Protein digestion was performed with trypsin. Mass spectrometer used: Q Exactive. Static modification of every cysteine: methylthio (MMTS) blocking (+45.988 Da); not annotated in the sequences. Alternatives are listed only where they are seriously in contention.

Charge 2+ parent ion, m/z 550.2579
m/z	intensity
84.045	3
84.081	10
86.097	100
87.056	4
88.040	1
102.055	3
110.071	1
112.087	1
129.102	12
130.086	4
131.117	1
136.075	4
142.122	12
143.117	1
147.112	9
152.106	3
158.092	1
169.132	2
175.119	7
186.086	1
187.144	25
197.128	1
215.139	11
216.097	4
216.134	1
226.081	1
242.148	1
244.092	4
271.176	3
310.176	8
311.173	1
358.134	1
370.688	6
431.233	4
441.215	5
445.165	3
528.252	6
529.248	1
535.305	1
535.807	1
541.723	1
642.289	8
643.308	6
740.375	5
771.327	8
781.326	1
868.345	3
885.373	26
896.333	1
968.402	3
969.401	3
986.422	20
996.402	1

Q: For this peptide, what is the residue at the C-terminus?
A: Lysine (K).

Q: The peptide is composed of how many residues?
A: A total of 9 residues.

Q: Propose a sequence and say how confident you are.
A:
#1 ITNENSMYK | 0.99

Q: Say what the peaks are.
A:
- 84.045: imm(E-18)
- 84.081: imm(K-17)
- 86.097: imm(L/I)
- 87.056: imm(N)
- 102.055: imm(E)
- 129.102: y1-18
- 130.086: y1-17
- 136.075: imm(Y)
- 147.112: y1
- 187.144: a2
- 197.128: b2-18
- 215.139: b2
- 216.097: int TN
- 226.081: int NE-18
- 244.092: int NE
- 310.176: y2
- 311.173: b3-18
- 358.134: int NEN
- 441.215: y3
- 445.165: int NENS
- 528.252: y4
- 642.289: y5
- 771.327: y6
- 868.345: y7-17
- 885.373: y7
- 968.402: y8-18
- 969.401: y8-17
- 986.422: y8

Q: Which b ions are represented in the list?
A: b2.

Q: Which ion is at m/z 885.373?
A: m/z 885.373 is due to y7, that is, the last 7 residues (NENSMYK), charge 1+.

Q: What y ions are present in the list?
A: y1, y2, y3, y4, y5, y6, y7 and y8.

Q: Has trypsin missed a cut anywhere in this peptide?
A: No site was missed.